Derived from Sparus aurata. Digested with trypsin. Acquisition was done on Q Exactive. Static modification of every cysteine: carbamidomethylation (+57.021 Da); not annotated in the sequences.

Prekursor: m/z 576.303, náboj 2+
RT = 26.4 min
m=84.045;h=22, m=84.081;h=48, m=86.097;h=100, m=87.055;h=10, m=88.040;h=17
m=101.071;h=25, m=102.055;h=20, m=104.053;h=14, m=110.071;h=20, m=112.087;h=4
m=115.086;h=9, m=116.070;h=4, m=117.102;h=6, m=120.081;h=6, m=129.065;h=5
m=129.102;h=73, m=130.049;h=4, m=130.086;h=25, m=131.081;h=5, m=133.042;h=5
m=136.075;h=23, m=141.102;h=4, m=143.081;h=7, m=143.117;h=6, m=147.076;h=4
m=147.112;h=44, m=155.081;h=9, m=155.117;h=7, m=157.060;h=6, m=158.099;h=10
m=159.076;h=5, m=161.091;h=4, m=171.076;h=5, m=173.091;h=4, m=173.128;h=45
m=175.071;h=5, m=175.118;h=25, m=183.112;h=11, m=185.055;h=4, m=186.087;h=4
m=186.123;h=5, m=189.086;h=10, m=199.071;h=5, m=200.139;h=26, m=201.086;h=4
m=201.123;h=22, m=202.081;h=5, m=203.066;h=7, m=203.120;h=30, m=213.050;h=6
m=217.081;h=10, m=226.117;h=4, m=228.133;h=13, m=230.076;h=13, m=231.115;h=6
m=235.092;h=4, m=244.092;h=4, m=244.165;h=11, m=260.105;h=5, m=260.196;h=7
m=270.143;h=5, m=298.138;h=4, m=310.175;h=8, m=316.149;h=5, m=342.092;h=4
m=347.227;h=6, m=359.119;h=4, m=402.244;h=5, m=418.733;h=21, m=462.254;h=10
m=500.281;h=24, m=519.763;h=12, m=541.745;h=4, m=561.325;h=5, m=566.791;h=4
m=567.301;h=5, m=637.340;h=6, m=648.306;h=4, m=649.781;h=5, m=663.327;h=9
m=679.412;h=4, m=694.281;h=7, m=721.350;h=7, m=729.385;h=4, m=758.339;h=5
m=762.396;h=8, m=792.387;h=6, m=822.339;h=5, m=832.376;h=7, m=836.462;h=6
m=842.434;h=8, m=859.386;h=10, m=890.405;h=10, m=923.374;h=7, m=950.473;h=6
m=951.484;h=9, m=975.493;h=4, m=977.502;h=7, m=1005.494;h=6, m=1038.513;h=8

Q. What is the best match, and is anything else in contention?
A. LSDLREQYK (prob. 90%)

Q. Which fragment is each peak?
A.
* 84.045 = immonium E-H2O
* 84.081 = immonium K-NH3
* 86.097 = immonium L/I
* 88.040 = immonium D
* 101.071 = immonium Q
* 102.055 = immonium E
* 112.087 = immonium R-NH3
* 129.102 = y1-H2O
* 130.086 = y1-NH3
* 136.075 = immonium Y
* 147.112 = y1
* 173.128 = a2
* 183.112 = b2-H2O
* 201.123 = b2
* 298.138 = b3-H2O
* 310.175 = y2
* 316.149 = b3
* 418.733 = y6^2
* 519.763 = y8^2
* 567.301 = parent-H2O^2
* 836.462 = y6
* 842.434 = b7
* 951.484 = y7
* 977.502 = a8
* 1005.494 = b8
* 1038.513 = y8

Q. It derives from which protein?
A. Si:dkey-85k7.12 (A0A671UR72), residues 884 to 892; number of other genes with the same peptide: 10.

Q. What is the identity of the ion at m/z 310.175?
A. m/z 310.175, ion y2, the last 2 residues (YK), charge 1+.

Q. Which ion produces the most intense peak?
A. The ion observed at m/z 86.097 is immonium L/I. It represents the immonium ion of leucine or isoleucine.